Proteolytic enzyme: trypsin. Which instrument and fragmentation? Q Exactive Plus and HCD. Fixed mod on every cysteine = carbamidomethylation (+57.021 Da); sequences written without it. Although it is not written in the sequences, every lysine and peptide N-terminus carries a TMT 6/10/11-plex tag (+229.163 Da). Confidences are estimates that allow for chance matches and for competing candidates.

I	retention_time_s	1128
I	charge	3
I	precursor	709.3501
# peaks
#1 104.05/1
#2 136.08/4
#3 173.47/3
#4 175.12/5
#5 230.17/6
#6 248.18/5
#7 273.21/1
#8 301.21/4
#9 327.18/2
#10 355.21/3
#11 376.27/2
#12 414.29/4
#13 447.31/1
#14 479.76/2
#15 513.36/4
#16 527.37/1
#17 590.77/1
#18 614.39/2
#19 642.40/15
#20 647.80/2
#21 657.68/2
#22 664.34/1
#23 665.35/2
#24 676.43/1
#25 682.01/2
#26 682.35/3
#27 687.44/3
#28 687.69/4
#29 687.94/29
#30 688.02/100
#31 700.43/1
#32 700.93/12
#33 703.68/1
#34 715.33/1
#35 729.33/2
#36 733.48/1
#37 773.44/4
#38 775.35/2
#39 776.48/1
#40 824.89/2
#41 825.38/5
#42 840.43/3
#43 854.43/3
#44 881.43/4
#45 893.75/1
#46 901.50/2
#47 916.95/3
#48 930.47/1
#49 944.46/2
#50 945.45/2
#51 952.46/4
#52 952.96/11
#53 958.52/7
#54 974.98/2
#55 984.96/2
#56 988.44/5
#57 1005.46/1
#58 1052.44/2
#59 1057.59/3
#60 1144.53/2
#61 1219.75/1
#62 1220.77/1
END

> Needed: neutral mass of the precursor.
2125.028 Da, calculated as (m/z − 1.00728) × 3.

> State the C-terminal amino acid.
Arginine (R)

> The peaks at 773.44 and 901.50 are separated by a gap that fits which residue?
A difference of 128.06 is observed; it matches glutamine (Q), residue mass 128.06.

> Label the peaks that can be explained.
ion	m/z
precursor-CH4SO^3+	688.02
b4	642.40
b7	958.52
whole tag	230.17
y1	175.12
b5	773.44
b1	301.21
b2	414.29
imm Y	136.08
b3	513.36
b13^2+	854.43
b8	1057.59
y3-CH4SO	355.21
b6	901.50
y8-NH3	1052.44
imm M	104.05
a1	273.21
precursor-NH3^3+	703.68

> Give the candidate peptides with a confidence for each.
ALVEMQGVYCGNRPM[Oxidation]R (99%)

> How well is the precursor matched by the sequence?
Using the theoretical m/z of 709.3551, one obtains an error of -7.0 ppm.

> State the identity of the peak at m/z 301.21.
Ion: b1. m/z: 301.21. Corresponds to the first residue (A), charge 1+.